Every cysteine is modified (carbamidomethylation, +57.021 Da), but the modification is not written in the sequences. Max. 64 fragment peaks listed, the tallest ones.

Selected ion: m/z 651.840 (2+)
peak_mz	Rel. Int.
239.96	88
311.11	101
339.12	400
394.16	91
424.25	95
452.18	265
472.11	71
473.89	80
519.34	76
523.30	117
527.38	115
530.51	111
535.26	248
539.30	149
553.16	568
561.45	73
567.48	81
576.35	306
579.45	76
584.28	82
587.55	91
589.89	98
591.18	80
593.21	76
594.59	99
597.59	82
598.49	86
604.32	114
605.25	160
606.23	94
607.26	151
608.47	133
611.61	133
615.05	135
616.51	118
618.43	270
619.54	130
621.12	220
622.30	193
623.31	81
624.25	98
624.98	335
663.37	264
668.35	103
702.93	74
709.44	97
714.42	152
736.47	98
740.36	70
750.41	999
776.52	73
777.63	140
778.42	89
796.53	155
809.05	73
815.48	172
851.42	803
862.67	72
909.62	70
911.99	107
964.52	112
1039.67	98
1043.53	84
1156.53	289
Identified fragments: 750.41 (y7), 851.42 (y8), 553.16 (b5), 339.12 (b3), 576.35 (y5), 1156.53 (b11), 452.18 (b4), 663.37 (y6), 535.26 (b5-H2O), 964.52 (y9), 311.11 (a3), 424.25 (a4), 239.96 (b2), 1043.53 (b10), 519.34 (y4)
Peptide: [Gln->pyro-Glu]-QQVLTSSGCVIK (99%)
Modified residues: cyclisation to pyroglutamate on the N-terminus
Molecular formula: C55H95N15O19S
Theoretical neutral mass: 1301.6649 Da
Matched intensity: 45%
Backbone bonds with an ion: 9 of 11
Protein match: C-type lectin domain containing 16A (Clec16a, A0A8I5ZW56)
Protein positions: 569-580
Neutral mass: 1301.665 Da
Residues the ladder does not order: Q1-Q2, C9-V10

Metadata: Taxon: Rattus norvegicus. Recorded for this sample: material: brain membranes; extract: affinity purified protein complexes, in-gel tryptic digest. Cleaved with trypsin. The measurements were made on LTQ Orbitrap Elite. Fragment masses are of low resolution, good to about 0.5 m/z.